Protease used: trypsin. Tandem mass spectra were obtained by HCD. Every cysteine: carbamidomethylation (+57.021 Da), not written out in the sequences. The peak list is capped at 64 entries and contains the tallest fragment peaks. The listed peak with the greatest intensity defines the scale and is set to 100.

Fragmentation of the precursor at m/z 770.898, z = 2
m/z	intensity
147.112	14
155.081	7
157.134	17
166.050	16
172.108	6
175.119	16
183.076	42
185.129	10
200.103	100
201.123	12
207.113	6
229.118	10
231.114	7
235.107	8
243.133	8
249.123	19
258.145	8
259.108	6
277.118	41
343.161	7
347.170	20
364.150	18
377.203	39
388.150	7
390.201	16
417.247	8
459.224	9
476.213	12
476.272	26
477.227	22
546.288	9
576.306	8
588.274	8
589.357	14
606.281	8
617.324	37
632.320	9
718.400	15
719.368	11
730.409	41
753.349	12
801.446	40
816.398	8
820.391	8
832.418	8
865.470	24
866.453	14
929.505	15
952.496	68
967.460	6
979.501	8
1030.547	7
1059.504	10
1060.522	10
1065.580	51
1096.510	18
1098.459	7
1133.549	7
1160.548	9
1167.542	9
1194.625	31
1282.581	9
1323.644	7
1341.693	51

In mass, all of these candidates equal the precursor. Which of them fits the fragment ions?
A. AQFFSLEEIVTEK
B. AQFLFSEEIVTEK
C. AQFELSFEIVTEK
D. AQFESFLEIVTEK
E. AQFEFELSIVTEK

(C)

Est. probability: 0.99
Assigned peaks: y(1) (147.112), a(2) (172.108), b(2)-NH3 (183.076), b(2) (200.103), int(LS) (201.123), int(SF-CO) (207.113), int(SF) (235.107), int(EL) (243.133), int(FE-CO) (249.123), y(2)-H2O (258.145), int(FE-H2O) (259.108), int(FE) (277.118), b(3) (347.170), int(SFE) (364.150), y(3) (377.203), int(FEL) (390.201), b(4) (476.213), y(4) (476.272), y(5) (589.357), y(6) (718.400), y(7) (865.470), y(8) (952.496), y(9) (1065.580), y(10) (1194.625), y(11) (1341.693)
Probable co-eluting peptide: AIYFHSTFEADTQAIAELER (3+), giving y(1) (175.119), b(2) (185.129), y(3) (417.247), y(4) (546.288), y(5) (617.324), b(5) (632.320), y(6) (730.409), y(7) (801.446), y(8) (929.505), b(8) (967.460), y(9) (1030.547), b(9) (1096.510), b(10) (1167.542), b(11) (1282.581)